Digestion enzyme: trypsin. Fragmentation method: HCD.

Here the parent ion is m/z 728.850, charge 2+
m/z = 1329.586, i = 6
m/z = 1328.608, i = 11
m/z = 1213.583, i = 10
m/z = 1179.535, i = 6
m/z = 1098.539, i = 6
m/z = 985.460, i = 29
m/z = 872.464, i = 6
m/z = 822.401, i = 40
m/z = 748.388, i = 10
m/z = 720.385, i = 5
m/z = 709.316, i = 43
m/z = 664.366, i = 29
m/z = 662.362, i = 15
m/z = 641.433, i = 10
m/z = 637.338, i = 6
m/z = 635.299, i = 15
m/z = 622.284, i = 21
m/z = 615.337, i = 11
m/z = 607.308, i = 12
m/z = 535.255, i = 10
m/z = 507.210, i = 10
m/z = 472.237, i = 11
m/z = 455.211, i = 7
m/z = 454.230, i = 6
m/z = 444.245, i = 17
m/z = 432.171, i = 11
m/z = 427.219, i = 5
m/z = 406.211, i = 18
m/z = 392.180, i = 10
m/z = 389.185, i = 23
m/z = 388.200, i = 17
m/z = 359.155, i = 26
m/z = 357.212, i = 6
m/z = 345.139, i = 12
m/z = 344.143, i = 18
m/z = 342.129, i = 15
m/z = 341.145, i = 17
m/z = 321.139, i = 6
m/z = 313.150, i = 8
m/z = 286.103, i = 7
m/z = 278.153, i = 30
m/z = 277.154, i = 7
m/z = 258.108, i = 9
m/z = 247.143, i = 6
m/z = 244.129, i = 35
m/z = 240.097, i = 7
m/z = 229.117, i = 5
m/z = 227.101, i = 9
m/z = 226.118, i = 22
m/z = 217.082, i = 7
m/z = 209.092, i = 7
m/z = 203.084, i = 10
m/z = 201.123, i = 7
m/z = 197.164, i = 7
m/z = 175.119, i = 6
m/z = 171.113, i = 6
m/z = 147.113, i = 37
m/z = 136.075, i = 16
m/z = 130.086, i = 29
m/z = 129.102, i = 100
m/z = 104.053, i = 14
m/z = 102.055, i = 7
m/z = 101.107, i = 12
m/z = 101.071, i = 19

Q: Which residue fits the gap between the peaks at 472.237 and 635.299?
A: A difference of 163.062 is observed; it matches tyrosine (Y), residue mass 163.063.

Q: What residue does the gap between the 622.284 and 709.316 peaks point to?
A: The residue matching the gap of 87.032 is serine (S), residue mass 87.032.

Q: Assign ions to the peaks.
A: 147.113 -> y1, 278.153 -> y2, 406.211 -> y3, 535.255 -> y4, 622.284 -> y5, 709.316 -> y6, 822.401 -> y7, 985.460 -> y8, 1098.539 -> y9, 1213.583 -> y10, 1328.608 -> y11, 244.129 -> b2, 359.155 -> b3, 472.237 -> b4, 635.299 -> b5, 748.388 -> b6, 1179.535 -> b10, 129.102 -> y1-H2O, 130.086 -> y1-NH3, 388.200 -> y3-H2O, 389.185 -> y3-NH3, 226.118 -> b2-H2O, 227.101 -> b2-NH3, 341.145 -> b3-H2O, 342.129 -> b3-NH3, 454.230 -> b4-H2O, 455.211 -> b4-NH3, 101.107 -> a1, 444.245 -> a4, 607.308 -> a5, 201.123 -> int LS, 217.082 -> int SE, 229.117 -> int DL, 240.097 -> int EQ-H2O, 258.108 -> int EQ, 277.154 -> int LY, 344.143 -> int DDL, 345.139 -> int SEQ, 392.180 -> int DLY, 432.171 -> int SSEQ, 507.210 -> int DDLY, 101.071 -> Imm-Q, 102.055 -> Imm-E, 104.053 -> Imm-M, 136.075 -> Imm-Y

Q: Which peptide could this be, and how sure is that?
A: KDDLYLSSEQMK
Conf.: 99%

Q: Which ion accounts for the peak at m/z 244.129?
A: The ion at m/z 244.129 is b2, corresponding to the first 2 residues (KD), charge 1+.

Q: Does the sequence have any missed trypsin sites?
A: No cut occurred after K1, so the count is 1.